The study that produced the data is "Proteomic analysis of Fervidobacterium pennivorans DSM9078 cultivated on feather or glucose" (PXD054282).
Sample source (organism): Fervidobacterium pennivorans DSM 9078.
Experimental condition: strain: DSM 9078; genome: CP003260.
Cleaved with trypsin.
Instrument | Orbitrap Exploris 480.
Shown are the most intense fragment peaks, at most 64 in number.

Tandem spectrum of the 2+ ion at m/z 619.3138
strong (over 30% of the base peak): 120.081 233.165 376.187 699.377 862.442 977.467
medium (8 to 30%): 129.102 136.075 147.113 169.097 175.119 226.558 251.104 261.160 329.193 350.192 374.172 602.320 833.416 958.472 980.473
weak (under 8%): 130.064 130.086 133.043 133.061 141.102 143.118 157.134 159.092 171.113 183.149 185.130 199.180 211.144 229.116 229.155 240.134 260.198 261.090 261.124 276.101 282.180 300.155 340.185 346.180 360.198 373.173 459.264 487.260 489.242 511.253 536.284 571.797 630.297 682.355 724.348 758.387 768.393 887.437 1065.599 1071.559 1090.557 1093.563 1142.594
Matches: {"FLDYPIENAR": "confident"}
Formula: C57H84N14O17
Monoisotopic mass: 1236.6139 Da
Precursor mass error: -0.7 ppm
Cleavages seen: 8 of 9
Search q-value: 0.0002
Protein: Cell division protein FtsZ (ftsZ, H9UAH5)
Position in protein: 258-267
Precursor neutral mass: 1236.613 Da
Order taken from the database: N8-A9
Explained peaks:
F immonium 120.081
y6 699.377
a2 233.165
y8 977.467
y7 862.442
b3 376.187
b2 261.160
Y immonium 136.075
y1 175.119
y5 602.320
y6++ 350.192
y4 489.242
internal PI-CO 183.149
y3 360.198
y6-NH3 682.355
y9 1090.557
internal PI 211.144
internal LD 229.116
internal YP 261.124
internal PIE 340.185